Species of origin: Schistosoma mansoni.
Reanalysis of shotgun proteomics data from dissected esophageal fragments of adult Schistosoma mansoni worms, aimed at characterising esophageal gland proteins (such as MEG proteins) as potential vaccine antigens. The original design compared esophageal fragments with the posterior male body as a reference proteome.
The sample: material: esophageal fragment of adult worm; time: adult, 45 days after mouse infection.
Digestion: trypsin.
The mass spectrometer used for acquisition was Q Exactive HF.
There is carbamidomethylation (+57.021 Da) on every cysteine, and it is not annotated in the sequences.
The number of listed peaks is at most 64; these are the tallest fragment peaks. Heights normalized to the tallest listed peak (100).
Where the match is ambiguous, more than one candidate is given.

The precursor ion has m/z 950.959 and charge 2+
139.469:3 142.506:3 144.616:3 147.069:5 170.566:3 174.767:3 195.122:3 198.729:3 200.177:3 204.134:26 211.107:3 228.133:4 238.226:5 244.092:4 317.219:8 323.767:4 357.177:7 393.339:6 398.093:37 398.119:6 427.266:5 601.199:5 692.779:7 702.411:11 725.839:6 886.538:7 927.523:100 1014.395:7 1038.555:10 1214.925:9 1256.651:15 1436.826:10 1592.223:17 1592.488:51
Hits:
1. LNECQSNQPQGSLQIGK	fairly confident
Theoretical neutral mass: 1899.9109 Da
Intensity explained: 48%
Bonds covered: 7 of 16
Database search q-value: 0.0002
Measured neutral mass: 1899.903 Da
Peak annotations: 204.134 -> y2, 211.107 -> b2-NH3, 228.133 -> b2, 244.092 -> int NE, 317.219 -> y3, 357.177 -> b3, 427.266 -> y4-H2O, 702.411 -> y7, 927.523 -> y9, 1038.555 -> y10-NH3, 1256.651 -> y12